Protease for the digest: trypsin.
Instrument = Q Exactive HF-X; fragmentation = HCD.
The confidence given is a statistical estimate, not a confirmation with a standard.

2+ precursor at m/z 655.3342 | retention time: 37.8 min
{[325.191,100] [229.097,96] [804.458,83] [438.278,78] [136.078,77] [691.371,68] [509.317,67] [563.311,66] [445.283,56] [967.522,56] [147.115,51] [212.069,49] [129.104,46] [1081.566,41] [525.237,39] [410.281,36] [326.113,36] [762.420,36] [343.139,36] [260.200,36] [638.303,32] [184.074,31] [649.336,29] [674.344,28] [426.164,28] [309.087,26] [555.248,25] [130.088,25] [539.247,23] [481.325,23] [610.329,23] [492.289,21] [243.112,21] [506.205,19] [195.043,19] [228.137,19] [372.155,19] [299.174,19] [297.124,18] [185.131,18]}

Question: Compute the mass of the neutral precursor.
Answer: Evaluating 2 × (m/z − 1.00728) gives 1308.654 Da.

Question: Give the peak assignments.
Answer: y1 at 147.115; y2 at 260.200; y5 at 563.311; y6 at 691.371; y7 at 804.458; y8 at 967.522; y9 at 1081.566; b2 at 229.097; b3 at 343.139; b4 at 506.205; y1-18 at 129.104; y1-17 at 130.088; y6-17 at 674.344; b2-17 at 212.069; b3-17 at 326.113; imm. Y at 136.078

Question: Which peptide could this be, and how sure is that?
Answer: NNNYLQSSELK (firm)